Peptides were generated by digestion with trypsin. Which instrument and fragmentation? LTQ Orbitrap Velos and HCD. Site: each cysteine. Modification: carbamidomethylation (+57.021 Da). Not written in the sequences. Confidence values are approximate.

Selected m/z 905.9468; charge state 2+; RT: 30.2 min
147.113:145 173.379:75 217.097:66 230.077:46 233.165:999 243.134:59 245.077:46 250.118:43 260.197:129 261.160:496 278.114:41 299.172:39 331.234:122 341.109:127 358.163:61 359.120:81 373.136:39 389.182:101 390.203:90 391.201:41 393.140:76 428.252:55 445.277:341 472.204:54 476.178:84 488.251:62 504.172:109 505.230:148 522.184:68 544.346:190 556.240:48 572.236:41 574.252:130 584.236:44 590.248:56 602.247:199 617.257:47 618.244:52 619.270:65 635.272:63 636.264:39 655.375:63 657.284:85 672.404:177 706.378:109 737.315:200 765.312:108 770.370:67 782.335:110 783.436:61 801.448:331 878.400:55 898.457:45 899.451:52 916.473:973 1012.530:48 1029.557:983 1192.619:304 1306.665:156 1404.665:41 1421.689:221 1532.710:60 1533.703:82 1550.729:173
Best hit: FLEDNYLDEQVNAIK
Confidence: 0.99
Mods: none | Theoretical neutral mass: 1809.8785 Da | Precursor mass error: +0.3 ppm | Backbone bonds with an ion: 13 of 14 | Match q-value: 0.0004 | Residues whose order the peaks leave open: F1-L2
Marked peaks: 233.165 a2, 1029.557 y9, 916.473 y8, 261.160 b2, 445.277 y4, 801.448 y7, 1192.619 y10, 1421.689 y12, 602.247 b5-NH3, 544.346 y5, 672.404 y6, 1550.729 y13, 1306.665 y11, 505.230 b4, 147.113 y1, 260.197 y2, 341.109 int. EDN-H2O, 331.234 y3, 782.335 b6, 765.312 b6-NH3, 390.203 b3, 1533.703 y13-H2O 13C, 359.120 int. EDN, 393.140 int. DNY, 522.184 int. EDNY, 619.270 b5, 655.375 y6-NH3, 783.436 y7-H2O, 358.163 int. LED, 1532.710 y13-H2O, 243.134 int. LE, 428.252 y4-NH3, 878.400 b7-NH3, 472.204 int. LEDN, 899.451 y8-NH3, 1012.530 y9-NH3, 245.077 int. ED, 230.077 int. DN, 898.457 y8-H2O, 250.118 int. NY-CO, 278.114 int. NY, 1404.665 y12-NH3, 391.201 int. NYL, 373.136 int. DEQ, 299.172 int. NAI